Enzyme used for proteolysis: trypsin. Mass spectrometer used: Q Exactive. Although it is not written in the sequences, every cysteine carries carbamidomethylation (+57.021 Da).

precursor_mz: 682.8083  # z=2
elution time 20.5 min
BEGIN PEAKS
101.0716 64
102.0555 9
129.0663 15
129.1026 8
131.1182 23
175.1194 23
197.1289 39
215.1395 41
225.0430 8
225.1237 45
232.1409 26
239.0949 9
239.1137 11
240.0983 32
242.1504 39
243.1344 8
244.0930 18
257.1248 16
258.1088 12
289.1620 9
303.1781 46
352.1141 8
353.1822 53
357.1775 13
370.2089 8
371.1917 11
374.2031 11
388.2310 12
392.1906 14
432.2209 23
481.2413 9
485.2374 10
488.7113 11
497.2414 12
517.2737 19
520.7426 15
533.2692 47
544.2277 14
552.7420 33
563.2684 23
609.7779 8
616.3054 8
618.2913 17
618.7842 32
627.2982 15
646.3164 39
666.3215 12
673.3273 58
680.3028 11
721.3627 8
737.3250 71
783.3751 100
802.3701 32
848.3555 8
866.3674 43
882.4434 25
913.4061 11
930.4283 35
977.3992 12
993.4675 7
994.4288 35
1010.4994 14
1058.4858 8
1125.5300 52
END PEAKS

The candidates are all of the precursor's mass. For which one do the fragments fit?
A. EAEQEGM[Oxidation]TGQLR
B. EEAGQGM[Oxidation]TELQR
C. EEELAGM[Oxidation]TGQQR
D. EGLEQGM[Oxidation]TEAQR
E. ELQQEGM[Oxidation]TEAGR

E; ELQQEGM[Oxidation]TEAGR.

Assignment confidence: 99%
Peak assignments: Q immonium 101.0716 | a1 102.0555 | y1 175.1194 | a2 215.1395 | b2-18 225.1237 | y2 232.1409 | internal EAG-18 240.0983 | b2 243.1344 | internal EAG 258.1088 | y3 303.1781 | b3-18 353.1822 | internal LQQ 370.2089 | b3 371.1917 | y4 432.2209 | b4-18 481.2413 | y9-18^2 488.7113 | y5 533.2692 | y10-18^2 552.7420 | y11-17^2 609.7779 | y6-64 616.3054 | y11^2 618.2913 | y7-64 673.3273 | y6 680.3028 | y7 737.3250 | y8-64 802.3701 | y8-18 848.3555 | y8 866.3674 | y9-64 930.4283 | y9-17 977.3992 | y9 994.4288 | y10-64 1058.4858